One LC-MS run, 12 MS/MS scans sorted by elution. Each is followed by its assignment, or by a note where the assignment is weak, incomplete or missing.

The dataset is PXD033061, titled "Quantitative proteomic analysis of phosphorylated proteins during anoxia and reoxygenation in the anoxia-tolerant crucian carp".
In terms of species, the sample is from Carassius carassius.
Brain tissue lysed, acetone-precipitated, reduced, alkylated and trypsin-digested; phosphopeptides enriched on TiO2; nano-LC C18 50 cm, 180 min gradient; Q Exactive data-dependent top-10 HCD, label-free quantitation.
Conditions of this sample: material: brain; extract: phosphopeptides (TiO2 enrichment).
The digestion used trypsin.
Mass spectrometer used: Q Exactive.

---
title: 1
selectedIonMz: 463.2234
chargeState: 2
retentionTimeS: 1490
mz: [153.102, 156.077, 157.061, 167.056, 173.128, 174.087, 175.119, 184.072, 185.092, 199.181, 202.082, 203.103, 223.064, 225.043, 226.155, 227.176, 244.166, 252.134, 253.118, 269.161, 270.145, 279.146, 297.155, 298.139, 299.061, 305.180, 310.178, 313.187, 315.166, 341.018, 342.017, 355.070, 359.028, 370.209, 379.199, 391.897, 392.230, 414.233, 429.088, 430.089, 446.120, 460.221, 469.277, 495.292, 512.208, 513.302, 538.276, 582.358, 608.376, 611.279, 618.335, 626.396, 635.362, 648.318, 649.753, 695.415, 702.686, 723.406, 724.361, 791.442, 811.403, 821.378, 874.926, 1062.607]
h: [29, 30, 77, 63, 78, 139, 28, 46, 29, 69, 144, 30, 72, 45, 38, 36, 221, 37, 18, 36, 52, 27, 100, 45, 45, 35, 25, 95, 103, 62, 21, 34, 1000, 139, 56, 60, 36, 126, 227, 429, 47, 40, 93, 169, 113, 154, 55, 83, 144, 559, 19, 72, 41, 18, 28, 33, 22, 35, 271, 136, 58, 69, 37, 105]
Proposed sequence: NSIVTS(+79.97)PK (firm)
Calculated mass: 924.4318 Da
Precursor mass error: +0.5 ppm
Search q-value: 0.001
Explained peaks:
y2 244.17
y4 512.21
y5 611.28
y6 724.36
y7 811.40
b2 202.08
b3 315.17
b4 414.23
y2-18 226.16
y3-98 313.19
y5-98 513.30
b2-18 184.07
b3-18 297.16
b3-17 298.14
a2 174.09

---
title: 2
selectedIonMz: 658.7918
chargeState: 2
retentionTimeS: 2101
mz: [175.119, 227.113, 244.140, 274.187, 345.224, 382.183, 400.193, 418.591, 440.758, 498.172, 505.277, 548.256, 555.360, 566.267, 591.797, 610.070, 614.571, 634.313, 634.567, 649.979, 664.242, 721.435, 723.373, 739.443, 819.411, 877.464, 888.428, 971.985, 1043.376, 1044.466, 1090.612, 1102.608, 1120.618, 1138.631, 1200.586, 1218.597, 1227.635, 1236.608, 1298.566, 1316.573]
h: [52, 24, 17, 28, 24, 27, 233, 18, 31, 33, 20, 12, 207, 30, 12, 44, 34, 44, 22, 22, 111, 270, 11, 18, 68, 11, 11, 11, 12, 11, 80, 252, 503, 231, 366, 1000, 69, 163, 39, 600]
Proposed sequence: RSSS(+79.97)GLC(+57.02)VSQR (fair); RSS(+79.97)SGLC(+57.02)VSQR (speculative)
Explained peaks for the first candidate:
y1 175.12
y7 819.41
b2 244.14
b4 498.17
y8-98 888.43
b2-17 227.11
b4-98 400.19
precursor 1316.57

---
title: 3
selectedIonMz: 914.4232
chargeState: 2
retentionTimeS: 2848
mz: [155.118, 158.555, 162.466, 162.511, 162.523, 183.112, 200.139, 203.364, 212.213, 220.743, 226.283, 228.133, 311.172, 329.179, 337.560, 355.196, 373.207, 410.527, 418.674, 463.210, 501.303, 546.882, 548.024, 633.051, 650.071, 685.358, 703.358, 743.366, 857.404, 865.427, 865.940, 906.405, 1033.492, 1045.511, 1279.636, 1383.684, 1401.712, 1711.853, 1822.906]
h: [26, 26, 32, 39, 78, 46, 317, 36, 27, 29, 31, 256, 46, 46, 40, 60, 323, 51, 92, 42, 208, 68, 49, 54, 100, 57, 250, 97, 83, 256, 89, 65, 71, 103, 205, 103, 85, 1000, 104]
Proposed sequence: NLTSSS(+79.97)LNDISDKPEK (speculative); NLTSS(+79.97)SLNDISDKPEK (speculative); NLTS(+79.97)SSLNDISDKPEK (speculative)
Explained peaks for the first candidate:
y3 373.21
y4 501.30
y6 703.36
y9 1045.51
y15(2+) 857.40
b2 228.13
b3 329.18
y3-18 355.20
b3-18 311.17
a2 200.14
precursor-98(2+) 865.43

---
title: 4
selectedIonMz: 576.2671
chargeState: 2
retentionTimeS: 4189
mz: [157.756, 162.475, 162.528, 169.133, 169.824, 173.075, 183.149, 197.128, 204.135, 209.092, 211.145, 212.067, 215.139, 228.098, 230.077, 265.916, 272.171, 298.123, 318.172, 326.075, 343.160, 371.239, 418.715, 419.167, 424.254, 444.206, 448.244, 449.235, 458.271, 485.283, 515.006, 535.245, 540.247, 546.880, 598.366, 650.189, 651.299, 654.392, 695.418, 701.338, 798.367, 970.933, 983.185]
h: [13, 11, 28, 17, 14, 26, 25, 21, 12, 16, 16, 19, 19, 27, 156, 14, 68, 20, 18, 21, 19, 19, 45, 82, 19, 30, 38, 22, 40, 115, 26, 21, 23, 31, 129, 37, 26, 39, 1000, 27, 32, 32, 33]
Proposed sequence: ASS(+79.97)MPINVPR (good); AS(+79.97)SMPINVPR (speculative)
Calculated mass: 1150.5206 Da
Precursor mass error: -0.8 ppm
Explained peaks for the first candidate:
y2 272.17
y3 371.24
y4 485.28
y5 598.37
y6 695.42
b3 326.08
y8-98(2+) 448.24
b3-98 228.10
internal-VP-28 169.13
internal-PI-28 183.15
internal-VP 197.13
internal-PI 211.15
internal-PINV 424.25

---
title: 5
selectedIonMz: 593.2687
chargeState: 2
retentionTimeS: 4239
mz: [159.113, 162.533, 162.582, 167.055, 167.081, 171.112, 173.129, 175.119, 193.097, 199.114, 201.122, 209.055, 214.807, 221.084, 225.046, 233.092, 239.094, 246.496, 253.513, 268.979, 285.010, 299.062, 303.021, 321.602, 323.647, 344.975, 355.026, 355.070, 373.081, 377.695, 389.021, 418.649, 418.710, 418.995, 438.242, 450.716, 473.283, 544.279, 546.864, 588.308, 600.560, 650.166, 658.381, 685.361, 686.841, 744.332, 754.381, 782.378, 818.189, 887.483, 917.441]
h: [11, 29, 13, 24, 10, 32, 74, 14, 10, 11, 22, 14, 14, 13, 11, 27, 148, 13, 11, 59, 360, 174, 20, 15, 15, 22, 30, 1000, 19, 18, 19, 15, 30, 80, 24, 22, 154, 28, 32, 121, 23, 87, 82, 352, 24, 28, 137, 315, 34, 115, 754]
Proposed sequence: GLYS(+79.97)PDGLQR (firm)
Calculated mass: 1184.5227 Da
Precursor mass error: +0.1 ppm
Explained peaks:
y1 175.12
y4 473.28
y5 588.31
y6 685.36
b2 171.11
y7-98 754.38
y7-98(2+) 377.70
y8-98 917.44
precursor-98(2+) 544.28

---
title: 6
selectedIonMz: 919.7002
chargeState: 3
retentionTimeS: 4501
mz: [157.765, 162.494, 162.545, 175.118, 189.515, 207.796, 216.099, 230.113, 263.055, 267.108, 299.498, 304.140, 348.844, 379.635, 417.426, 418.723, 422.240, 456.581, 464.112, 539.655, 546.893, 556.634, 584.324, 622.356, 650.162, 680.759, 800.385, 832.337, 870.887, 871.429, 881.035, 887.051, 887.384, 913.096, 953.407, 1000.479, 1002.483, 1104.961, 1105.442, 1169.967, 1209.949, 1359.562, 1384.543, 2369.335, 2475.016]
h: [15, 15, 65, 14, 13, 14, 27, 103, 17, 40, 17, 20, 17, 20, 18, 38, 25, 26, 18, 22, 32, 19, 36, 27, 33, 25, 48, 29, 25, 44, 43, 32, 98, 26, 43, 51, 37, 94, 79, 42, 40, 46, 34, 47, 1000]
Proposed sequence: SPHESSES(+79.97)FSDKDEDEATDYVFR (tentative); SPHESSESFS(+79.97)DKDEDEATDYVFR (tentative)
Explained peaks for the first candidate:
y1 175.12
y4 584.32
y6 800.39
y7 871.43
y8 1000.48
y11 1359.56
y16-98(2+) 953.41
y19-98(2+) 1104.96
y21-98 2475.02
b3-18 304.14
b21-17(2+) 1209.95
precursor-98(3+) 887.05
internal-HE 267.11
precursor-98(3+) 13C 887.38

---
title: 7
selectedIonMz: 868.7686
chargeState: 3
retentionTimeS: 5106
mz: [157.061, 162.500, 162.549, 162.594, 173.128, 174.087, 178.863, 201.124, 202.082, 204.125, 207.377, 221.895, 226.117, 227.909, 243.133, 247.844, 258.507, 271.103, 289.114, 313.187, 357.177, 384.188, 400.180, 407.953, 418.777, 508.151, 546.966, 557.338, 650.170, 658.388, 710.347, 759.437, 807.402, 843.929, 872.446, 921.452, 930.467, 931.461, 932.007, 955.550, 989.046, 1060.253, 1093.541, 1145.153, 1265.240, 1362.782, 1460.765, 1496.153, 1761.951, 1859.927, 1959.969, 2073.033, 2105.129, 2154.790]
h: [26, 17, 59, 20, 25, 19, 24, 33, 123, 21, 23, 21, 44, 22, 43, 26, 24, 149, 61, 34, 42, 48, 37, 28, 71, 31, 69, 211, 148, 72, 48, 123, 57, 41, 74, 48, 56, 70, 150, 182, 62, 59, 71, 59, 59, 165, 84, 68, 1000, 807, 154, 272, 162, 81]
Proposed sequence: SNSLELTPSNTPQLS(+79.97)PVTTPANKK (good)
Calculated mass: 2603.2844 Da
Precursor mass error: -0.2 ppm
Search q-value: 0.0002
Explained peaks:
y5 557.34
y6 658.39
y7 759.44
y9 955.55
y13 1460.77
y17 1859.93
y17(2+) 930.47
b2 202.08
b3 289.11
y13-98 1362.78
y17-98 1761.95
y17-18(2+) 921.45
y18-98(2+) 932.01
y20-98 2105.13
y20-17(2+) 1093.54
b3-18 271.10
b4-18 384.19
a2 174.09
internal-SL-28 173.13
internal-SL 201.12
internal-PQ 226.12
internal-LE 243.13
internal-TPSN 400.18

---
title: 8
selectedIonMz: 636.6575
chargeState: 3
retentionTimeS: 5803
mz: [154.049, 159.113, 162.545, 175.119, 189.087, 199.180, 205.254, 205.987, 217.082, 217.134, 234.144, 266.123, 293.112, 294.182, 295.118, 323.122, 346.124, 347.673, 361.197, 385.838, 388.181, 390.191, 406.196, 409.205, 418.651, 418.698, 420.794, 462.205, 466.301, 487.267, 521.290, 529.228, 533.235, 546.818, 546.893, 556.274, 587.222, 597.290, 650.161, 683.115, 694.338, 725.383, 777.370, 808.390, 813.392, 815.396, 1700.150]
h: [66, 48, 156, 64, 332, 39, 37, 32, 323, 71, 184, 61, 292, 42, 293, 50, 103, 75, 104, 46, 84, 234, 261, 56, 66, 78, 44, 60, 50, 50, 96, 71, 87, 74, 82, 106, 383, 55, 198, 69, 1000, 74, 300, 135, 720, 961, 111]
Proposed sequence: SEELKLGLETNPFTDSK (good)
Calculated mass: 1906.9524 Da
Precursor mass error: -0.9 ppm
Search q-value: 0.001
Explained peaks:
y2 234.14
y5 597.29
y6 694.34
y6(2+) 347.67
y7 808.39
y13(2+) 725.38
b2 217.08
b3 346.12
a2 189.09

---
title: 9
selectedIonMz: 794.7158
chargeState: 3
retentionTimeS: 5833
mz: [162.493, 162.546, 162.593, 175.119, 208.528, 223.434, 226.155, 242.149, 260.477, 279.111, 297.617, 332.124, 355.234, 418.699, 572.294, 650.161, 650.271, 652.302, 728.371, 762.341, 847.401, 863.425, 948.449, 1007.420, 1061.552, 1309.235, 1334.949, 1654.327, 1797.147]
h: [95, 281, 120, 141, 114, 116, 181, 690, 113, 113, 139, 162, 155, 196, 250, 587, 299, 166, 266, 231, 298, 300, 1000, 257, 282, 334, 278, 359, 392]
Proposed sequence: LQLSTS(+79.97)LEGPSQITSTSPYHR (speculative); LQLSTSLEGPS(+79.97)QITSTSPYHR (speculative); LQLS(+79.97)TSLEGPSQITSTSPYHR (speculative); LQLST(+79.97)SLEGPSQITSTSPYHR (speculative)
Explained peaks for the first candidate:
y1 175.12
y4 572.29
y7 847.40
y8 948.45
y9 1061.55
b2 242.15
b3 355.23

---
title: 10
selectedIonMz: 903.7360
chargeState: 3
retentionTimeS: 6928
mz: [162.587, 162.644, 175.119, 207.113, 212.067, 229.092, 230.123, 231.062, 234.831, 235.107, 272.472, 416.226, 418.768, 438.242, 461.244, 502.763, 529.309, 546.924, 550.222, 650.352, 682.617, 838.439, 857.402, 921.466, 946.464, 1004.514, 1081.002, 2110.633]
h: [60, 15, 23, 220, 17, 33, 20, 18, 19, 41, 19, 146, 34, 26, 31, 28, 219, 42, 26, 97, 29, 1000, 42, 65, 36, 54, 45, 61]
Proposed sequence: SFNNSSSSDLQHWVTT(+79.97)PPDIPGSR (good)
Calculated mass: 2708.1868 Da
Precursor mass error: -0.2 ppm
Explained peaks:
y1 175.12
y4 416.23
y5 529.31
y8 838.44
b2 235.11
b5 550.22
y9-98 921.47
y9-98(2+) 461.24
a2 207.11
internal-NN 229.09

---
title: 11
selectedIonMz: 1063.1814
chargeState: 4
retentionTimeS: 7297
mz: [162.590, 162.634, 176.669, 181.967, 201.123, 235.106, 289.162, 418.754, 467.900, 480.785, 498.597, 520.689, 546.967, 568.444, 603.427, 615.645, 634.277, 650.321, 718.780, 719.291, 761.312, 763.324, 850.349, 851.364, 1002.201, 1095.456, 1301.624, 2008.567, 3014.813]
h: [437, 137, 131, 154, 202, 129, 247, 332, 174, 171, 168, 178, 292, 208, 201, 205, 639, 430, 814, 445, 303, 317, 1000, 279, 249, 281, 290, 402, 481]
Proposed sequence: EVTS(+79.97)DESLPYFSHGQDSQEYFVSTPEDNMSESEEGGR (speculative); EVTSDES(+79.97)LPYFSHGQDSQEYFVSTPEDNMSESEEGGR (speculative); EVTSDESLPYFSHGQDS(+79.97)QEYFVSTPEDNMSESEEGGR (speculative); EVTSDESLPYFS(+79.97)HGQDSQEYFVSTPEDNMSESEEGGR (speculative)
Explained peaks for the first candidate:
y3 289.16
y6 634.28
y7 763.32
y8 850.35
y10 1095.46
y13(2+) 718.78
a2 201.12

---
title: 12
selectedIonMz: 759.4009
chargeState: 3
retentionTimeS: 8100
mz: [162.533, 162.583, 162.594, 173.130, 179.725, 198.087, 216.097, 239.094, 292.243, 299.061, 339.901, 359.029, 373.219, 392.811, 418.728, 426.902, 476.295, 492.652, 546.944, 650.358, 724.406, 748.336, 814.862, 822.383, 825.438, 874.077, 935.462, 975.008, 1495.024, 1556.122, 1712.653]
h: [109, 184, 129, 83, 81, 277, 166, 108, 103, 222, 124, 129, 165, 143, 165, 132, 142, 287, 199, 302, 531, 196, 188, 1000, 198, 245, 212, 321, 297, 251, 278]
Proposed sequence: GSAIGIGTIEESLIIPGKS(+79.97)PTR (tentative)
Explained peaks:
y3 373.22
y7 822.38
y8 935.46
b3 216.10
y7-98 724.41
b3-18 198.09